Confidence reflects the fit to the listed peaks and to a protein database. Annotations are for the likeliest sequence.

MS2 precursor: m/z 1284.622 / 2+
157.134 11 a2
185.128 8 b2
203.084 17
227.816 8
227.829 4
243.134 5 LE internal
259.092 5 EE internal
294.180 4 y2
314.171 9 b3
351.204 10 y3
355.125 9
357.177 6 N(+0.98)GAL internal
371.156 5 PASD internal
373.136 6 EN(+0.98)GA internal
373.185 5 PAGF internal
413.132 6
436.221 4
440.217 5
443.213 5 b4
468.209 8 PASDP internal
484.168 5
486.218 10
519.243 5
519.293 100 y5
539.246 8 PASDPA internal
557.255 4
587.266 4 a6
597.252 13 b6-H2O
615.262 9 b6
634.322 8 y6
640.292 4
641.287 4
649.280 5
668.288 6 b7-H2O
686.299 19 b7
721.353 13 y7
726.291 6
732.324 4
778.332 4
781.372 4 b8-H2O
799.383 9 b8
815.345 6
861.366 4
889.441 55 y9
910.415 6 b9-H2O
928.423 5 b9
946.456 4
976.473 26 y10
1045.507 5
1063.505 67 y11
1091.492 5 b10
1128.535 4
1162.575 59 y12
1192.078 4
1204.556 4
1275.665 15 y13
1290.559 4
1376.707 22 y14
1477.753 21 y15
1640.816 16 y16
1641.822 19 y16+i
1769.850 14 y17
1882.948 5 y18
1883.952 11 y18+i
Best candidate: ALEEN(+0.98)GALEYTTIVSSPASDPAGFK
Assignment confidence: 0.35
Other contenders: something unlisted (prob. 0.65)
Measured neutral mass: 2567.229 Da

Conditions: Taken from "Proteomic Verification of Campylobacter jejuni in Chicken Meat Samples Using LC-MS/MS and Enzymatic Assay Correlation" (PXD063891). Conditions of this sample: material: bacterial colonies isolated from retail chicken meat; medium: selective agar, microaerobic, 37 °C; extract: whole-cell lysate, in-gel trypsin digest. enzyme=trypsin. The data come from Orbitrap Exploris 240.